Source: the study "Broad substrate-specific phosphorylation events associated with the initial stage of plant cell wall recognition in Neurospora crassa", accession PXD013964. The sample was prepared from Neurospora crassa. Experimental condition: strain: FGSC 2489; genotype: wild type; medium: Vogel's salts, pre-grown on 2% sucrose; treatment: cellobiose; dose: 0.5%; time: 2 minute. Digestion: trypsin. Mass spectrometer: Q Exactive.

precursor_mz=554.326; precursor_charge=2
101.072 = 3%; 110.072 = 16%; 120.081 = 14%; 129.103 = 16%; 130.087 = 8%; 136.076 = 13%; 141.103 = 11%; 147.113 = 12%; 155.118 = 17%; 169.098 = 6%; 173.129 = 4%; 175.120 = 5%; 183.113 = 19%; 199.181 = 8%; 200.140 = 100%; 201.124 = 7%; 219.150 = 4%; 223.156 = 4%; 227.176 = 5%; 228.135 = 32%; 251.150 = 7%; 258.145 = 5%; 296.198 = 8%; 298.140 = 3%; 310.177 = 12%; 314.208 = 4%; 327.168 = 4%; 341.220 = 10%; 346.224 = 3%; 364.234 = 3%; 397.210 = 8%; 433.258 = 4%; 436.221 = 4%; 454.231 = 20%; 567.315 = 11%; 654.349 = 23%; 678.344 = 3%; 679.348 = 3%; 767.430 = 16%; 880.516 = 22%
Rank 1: NILLSIGSYK
Assignment confidence: secure, 99%
Other contenders: none found
Monoisotopic mass: 1106.6336 Da; Intensity explained: 77%; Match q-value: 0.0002; Protein's organism: Neurospora crassa; Neutral mass: 1106.637 Da
Fragment matches:
101.072 = 3% [?]; 110.072 = 16% [?]; 120.081 = 14% [?]; 129.103 = 16% [y1-H2O]; 130.087 = 8% [y1-NH3]; 136.076 = 13% [imm. Y]; 141.103 = 11% [?]; 147.113 = 12% [y1]; 155.118 = 17% [?]; 169.098 = 6% [?]; 173.129 = 4% [internal LS-CO]; 175.120 = 5% [?]; 183.113 = 19% [internal LS-H2O]; 199.181 = 8% [internal IL-CO]; 200.140 = 100% [a2]; 201.124 = 7% [internal LS]; 219.150 = 4% [?]; 223.156 = 4% [?]; 227.176 = 5% [internal IL]; 228.135 = 32% [b2]; 251.150 = 7% [?]; 258.145 = 5% [internal SIG]; 296.198 = 8% [internal LLS-H2O]; 298.140 = 3% [?]; 310.177 = 12% [y2]; 314.208 = 4% [internal LLS]; 327.168 = 4% [?]; 341.220 = 10% [b3]; 346.224 = 3% [?]; 364.234 = 3% [?]; 397.210 = 8% [y3]; 433.258 = 4% [?]; 436.221 = 4% [y4-H2O]; 454.231 = 20% [y4]; 567.315 = 11% [y5]; 654.349 = 23% [y6]; 678.344 = 3% [?]; 679.348 = 3% [?]; 767.430 = 16% [y7]; 880.516 = 22% [y8]